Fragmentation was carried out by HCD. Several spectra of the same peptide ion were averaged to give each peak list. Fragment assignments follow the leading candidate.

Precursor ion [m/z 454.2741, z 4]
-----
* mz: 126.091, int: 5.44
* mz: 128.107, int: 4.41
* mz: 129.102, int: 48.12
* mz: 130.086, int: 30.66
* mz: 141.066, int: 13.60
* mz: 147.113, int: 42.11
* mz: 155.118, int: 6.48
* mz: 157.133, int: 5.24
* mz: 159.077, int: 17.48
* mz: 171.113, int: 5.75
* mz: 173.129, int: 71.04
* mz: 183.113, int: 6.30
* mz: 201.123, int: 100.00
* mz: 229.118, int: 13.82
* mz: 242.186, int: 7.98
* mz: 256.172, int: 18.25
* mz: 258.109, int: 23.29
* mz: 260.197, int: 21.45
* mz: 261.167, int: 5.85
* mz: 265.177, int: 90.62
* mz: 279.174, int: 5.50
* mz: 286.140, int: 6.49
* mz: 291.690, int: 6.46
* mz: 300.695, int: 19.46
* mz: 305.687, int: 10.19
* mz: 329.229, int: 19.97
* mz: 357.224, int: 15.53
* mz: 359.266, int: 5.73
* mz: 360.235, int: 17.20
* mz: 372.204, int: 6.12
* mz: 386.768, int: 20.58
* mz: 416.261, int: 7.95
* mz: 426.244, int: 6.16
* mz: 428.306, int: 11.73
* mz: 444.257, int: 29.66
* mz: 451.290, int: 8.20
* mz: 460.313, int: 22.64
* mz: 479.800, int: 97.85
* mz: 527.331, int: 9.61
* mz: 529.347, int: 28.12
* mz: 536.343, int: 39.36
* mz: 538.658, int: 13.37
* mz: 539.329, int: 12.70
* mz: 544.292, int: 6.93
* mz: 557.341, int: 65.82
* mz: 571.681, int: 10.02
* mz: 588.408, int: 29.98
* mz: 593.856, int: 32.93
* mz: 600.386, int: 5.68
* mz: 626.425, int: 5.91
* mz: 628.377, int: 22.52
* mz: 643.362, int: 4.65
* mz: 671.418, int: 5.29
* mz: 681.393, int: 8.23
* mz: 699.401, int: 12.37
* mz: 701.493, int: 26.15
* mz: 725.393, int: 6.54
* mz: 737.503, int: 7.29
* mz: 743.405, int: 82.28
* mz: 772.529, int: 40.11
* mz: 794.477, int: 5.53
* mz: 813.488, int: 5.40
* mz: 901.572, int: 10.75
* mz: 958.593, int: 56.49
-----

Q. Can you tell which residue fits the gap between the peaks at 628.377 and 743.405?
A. Spacing 115.028 -> aspartate (D), residue mass 115.027.

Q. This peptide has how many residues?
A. 17 residues long.

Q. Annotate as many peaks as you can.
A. 147.113 y1, 260.197 y2, 359.266 y3, 460.313 y4, 588.408 y5, 701.493 y6, 772.529 y7, 386.768 y7^2, 901.572 y8, 451.290 y8^2, 958.593 y9, 479.800 y9^2, 536.343 y10^2, 593.856 y11^2, 538.658 y15^3, 571.681 y16^3, 201.123 b2, 357.224 b3, 444.257 b4, 557.341 b5, 279.174 b5^2, 628.377 b6, 743.405 b7, 372.204 b7^2, 129.102 y1-H2O, 130.086 y1-NH3, 242.186 y2-H2O, 183.113 b2-H2O, 426.244 b4-H2O, 539.329 b5-H2O, 305.687 b6-H2O^2, 725.393 b7-H2O, 173.129 a2, 329.229 a3, 416.261 a4, 529.347 a5, 600.386 a6, 171.113 int. IG, 229.118 int. DI, 258.109 int. GEA, 286.140 int. DIG

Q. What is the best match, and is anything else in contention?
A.
1. TVRSLADIGEALKTVLK - 0.99

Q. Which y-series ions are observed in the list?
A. y1, y2, y3, y4, y5, y6, y7, y8, y9, y10, y11, y15 and y16.

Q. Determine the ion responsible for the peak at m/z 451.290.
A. Peak at m/z 451.290, assigned y8^2: the last 8 residues (EALKTVLK), charge 2+.

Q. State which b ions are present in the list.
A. b2, b3, b4, b5, b6 and b7.